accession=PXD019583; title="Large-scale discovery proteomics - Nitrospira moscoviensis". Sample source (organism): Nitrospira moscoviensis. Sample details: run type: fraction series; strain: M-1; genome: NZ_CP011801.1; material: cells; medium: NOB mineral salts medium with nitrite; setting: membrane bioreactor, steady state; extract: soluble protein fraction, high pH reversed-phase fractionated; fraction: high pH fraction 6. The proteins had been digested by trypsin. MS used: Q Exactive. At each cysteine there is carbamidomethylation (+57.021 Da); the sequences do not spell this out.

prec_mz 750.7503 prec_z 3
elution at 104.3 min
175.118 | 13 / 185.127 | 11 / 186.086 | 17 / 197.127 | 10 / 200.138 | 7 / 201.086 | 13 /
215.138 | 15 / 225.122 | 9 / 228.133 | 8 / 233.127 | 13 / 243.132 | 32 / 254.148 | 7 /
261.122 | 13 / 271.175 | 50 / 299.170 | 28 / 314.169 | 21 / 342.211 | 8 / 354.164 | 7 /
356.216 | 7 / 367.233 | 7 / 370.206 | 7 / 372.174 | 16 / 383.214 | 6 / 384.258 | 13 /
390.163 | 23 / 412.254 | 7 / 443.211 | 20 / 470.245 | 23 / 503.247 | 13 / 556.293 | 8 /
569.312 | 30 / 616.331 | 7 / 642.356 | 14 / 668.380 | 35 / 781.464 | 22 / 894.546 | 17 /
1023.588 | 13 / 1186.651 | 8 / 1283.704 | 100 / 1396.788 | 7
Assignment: AGGILAELEIPYELLVVSAHR
Probability: 0.99
Mods: none
Chemical formula: C103H168N26O30
Monoisotopic mass: 2249.2420 Da
Precursor mass error: -5.7 ppm
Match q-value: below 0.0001
Protein match: N5-carboxyaminoimidazole ribonucleotide mutase (purE, A0A0K2GI72)
Residues: 42-62
Protein's organism: Nitrospira moscoviensis
Precursor neutral mass: 2249.229 Da
Residues the ladder does not order: A1-G3, A6-E9, A19-H20
Fragment matches: 1283.70 is y11, 271.18 is a4, 668.38 is y6, 243.13 is internal EL, 569.31 is y5, 299.17 is b4, 390.16 is internal PYE, 470.25 is y4, 781.46 is y7, 314.17 is internal LAE, 443.21 is internal AELE, 894.55 is y8, 186.09 is b3, 372.17 is internal ELE, 215.14 is internal EL-CO, 642.36 is y11++, 175.12 is y1, 261.12 is internal PY, 201.09 is internal AE, 384.26 is a5, 233.13 is internal PY-CO, 503.25 is internal EIPY, 1023.59 is y9, 185.13 is internal LA, 225.12 is internal EL-H2O, 1186.65 is y10, 228.13 is internal GGI, 616.33 is internal PYELL, 1396.79 is y12, 412.25 is b5, 354.16 is internal ELE-H2O, 356.22 is internal LEI, 383.21 is y3